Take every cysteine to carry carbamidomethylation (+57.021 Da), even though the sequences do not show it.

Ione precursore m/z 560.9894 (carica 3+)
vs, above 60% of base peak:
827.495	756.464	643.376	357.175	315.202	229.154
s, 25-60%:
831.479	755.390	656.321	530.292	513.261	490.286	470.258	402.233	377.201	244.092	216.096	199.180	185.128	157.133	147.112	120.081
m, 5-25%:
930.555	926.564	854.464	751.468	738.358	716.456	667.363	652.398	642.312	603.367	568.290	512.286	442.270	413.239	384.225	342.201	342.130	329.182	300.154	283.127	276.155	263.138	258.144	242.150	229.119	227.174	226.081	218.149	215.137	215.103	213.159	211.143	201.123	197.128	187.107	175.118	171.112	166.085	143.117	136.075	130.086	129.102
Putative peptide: NELIADVVALLQSPAK
Conf.: 0.99
Elemental formula: C75H129N19O24 | Monoisotopic mass: 1679.9458 Da | Precursor error: +0.3 ppm | Intensity explained: 69% | Bond coverage: 13 of 15 | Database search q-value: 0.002 | Observed mass: 1679.946 Da | Order not shown by the fragments: N1-E2, A5-D6
Explained peaks:
| m/z | ion |
|---|---|
| 147.11 | y1 |
| 218.15 | y2 |
| 315.20 | y3 |
| 402.23 | y4 |
| 530.29 | y5 |
| 643.38 | y6 |
| 756.46 | y7 |
| 827.50 | y8 |
| 926.56 | y9 |
| 244.09 | b2 |
| 357.18 | b3 |
| 470.26 | b4 |
| 656.32 | b6 |
| 755.39 | b7 |
| 854.46 | b8 |
| 129.10 | y1-H2O |
| 130.09 | y1-NH3 |
| 201.12 | y2-NH3 |
| 384.23 | y4-H2O |
| 512.29 | y5-H2O |
| 513.26 | y5-NH3 |
| 226.08 | b2-H2O |
| 738.36 | b7-NH3 |
| 216.10 | a2 |
| 329.18 | a3 |
| 143.12 | int VA-CO |
| 157.13 | int IA-CO |
| 171.11 | int VA |
| 185.13 | int IA |
| 187.11 | int DV-CO |
| 199.18 | int LI-CO |
| 215.10 | int DV |
| 227.17 | int LI |
| 242.15 | int LQ |
| 300.15 | int IAD |
| 413.24 | int LIAD |

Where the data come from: Enzyme: trypsin. The fragmentation method was HCD, and the measurements were made on Q Exactive Plus.